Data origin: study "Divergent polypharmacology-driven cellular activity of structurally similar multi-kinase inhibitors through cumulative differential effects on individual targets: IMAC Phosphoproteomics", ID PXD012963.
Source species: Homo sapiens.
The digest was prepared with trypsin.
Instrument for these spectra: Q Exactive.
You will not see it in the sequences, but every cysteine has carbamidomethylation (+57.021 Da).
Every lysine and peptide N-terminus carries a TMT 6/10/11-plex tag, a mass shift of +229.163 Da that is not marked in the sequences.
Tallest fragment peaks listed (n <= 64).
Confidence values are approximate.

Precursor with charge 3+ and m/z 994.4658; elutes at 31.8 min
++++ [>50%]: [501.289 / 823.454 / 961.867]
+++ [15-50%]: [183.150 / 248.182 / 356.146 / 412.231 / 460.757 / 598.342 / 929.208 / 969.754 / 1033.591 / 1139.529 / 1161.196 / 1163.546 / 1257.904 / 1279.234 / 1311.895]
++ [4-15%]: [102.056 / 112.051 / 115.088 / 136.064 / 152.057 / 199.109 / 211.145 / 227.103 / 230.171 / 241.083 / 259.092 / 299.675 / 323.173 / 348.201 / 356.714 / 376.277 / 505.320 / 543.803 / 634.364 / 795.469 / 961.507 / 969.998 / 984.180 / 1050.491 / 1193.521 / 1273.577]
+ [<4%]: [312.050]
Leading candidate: VGDPPQPLPEEPM[+15.9949]EVQGAERAS[+79.9663]PEP - 0.60
Labelled peaks:
m/z 102.056: imm E
m/z 227.103: y2-H2O
m/z 230.171: cleaved tag
m/z 323.173: internal PPQ
m/z 356.146: internal PEE
m/z 501.289: b3
m/z 598.342: b4
m/z 823.454: b6
m/z 1033.591: b8